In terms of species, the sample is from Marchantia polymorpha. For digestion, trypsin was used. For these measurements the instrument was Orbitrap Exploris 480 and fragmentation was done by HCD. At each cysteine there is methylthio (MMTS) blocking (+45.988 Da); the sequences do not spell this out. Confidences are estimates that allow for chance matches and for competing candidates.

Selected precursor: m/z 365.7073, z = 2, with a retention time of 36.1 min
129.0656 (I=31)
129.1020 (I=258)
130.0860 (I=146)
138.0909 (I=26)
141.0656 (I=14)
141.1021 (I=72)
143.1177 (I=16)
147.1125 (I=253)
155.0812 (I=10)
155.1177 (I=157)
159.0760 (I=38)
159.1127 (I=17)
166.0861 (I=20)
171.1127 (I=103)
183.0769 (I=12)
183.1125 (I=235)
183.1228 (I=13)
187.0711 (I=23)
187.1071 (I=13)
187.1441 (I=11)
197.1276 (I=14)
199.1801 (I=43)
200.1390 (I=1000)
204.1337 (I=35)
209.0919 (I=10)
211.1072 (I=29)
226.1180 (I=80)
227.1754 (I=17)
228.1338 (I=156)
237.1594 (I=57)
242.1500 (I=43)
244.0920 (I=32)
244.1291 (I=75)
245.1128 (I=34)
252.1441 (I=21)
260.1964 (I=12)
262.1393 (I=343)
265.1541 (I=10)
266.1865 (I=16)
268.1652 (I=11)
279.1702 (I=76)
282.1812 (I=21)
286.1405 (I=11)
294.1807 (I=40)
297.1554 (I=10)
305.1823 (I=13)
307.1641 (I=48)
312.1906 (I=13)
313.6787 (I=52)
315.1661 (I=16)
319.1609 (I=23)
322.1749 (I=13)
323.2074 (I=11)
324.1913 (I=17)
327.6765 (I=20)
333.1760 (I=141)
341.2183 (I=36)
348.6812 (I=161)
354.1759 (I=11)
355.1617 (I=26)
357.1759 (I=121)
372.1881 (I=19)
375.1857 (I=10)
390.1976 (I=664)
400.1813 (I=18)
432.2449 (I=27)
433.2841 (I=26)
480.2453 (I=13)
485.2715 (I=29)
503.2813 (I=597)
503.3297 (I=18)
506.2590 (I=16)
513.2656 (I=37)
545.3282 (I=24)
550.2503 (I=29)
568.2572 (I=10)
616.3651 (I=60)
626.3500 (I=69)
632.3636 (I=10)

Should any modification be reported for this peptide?
The answer is no.

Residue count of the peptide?
7 residues.

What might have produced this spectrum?
- NLLGADK [high]

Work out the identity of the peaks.
- internal GA, 129.0656
- y1-H2O, 129.1020
- y1-NH3, 130.0860
- internal LG-CO, 143.1177
- y1, 147.1125
- internal AD-CO, 159.0760
- internal LG, 171.1127
- internal AD, 187.0711
- internal LL-CO, 199.1801
- a2, 200.1390
- b2-NH3, 211.1072
- internal LL, 227.1754
- b2, 228.1338
- internal LGA, 242.1500
- internal GAD, 244.0920
- y2-H2O, 244.1291
- y2-NH3, 245.1128
- y5++, 252.1441
- y2, 262.1393
- y3-H2O, 315.1661
- b3-H2O, 323.2074
- b3-NH3, 324.1913
- y3, 333.1760
- b3, 341.2183
- internal LGAD, 357.1759
- y4-H2O, 372.1881
- y4, 390.1976
- y5-H2O, 485.2715
- y5, 503.2813
- y6, 616.3651

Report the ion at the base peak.
m/z 200.1390, ion a2, the first 2 residues (NL), charge 1+, minus CO.

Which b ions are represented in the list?
b2 and b3.